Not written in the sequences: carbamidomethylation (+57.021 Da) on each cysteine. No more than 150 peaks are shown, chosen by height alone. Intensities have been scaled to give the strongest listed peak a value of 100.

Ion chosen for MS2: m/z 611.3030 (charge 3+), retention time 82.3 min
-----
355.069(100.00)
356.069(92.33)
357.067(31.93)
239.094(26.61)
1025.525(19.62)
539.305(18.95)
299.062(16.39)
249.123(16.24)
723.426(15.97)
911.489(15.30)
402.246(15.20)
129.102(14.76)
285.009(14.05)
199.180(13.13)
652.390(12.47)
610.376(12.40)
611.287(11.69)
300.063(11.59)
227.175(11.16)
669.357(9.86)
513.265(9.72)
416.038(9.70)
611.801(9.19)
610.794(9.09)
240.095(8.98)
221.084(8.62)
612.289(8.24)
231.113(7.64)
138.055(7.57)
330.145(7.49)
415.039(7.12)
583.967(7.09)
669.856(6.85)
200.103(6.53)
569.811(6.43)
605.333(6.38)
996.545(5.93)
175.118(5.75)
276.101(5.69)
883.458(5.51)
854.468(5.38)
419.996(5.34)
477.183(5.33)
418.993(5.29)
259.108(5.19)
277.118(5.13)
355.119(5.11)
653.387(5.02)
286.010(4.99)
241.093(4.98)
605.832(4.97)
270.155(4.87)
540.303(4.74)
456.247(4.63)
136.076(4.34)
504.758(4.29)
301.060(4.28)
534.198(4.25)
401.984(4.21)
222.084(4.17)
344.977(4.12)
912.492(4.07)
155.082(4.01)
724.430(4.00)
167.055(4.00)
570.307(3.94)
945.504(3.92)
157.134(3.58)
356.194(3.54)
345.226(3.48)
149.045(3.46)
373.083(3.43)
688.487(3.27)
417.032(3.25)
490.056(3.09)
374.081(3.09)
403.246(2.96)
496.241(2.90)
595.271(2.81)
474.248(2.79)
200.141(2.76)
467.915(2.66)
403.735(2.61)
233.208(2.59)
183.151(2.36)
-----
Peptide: EFAM(+15.99)GAALNGMALHGGLR
How sure: confident
Molecular formula: C78H126N24O23S2; Monoisotopic mass: 1830.8869 Da; Share of listed intensity explained: 31%; Bond coverage: 13 of 17; Source protein: Transketolase (BATR1942_06975, A0ABM5LWU4); Species: Bacillus atrophaeus
Peak annotations:
1025.525 → y10
539.305 → y5
249.123 → a2
723.426 → y7
911.489 → y9
402.246 → y4
652.390 → y6
669.357 → y14^2+
513.265 → y10^2+
330.145 → b3-H2O
669.856 → y14^2+ isotope
200.103 → internal GAA
569.811 → y11^2+
605.333 → y12^2+
175.118 → y1
276.101 → internal AM(+15.99)G
854.468 → y8
477.183 → b4-H2O
259.108 → b2-H2O
277.118 → b2
653.387 → y6 isotope
605.832 → y12^2+ isotope
270.155 → y5^2+
540.303 → y5 isotope
456.247 → y9^2+
504.758 → y10-NH3^2+
534.198 → b5-H2O
912.492 → y9 isotope
724.430 → y7 isotope
356.194 → internal ALNG
345.226 → y3
403.246 → y4 isotope

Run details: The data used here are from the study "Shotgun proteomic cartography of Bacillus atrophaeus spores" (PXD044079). Species of origin: Bacillus atrophaeus ATCC 9372. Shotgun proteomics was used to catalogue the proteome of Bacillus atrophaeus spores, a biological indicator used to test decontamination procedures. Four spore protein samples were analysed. Recorded for this sample: strain: ATCC 9372; material: spores; extract: SDS-PAGE single band, trypsin digest. Protease for the digest: trypsin. Spectra from Q Exactive HF.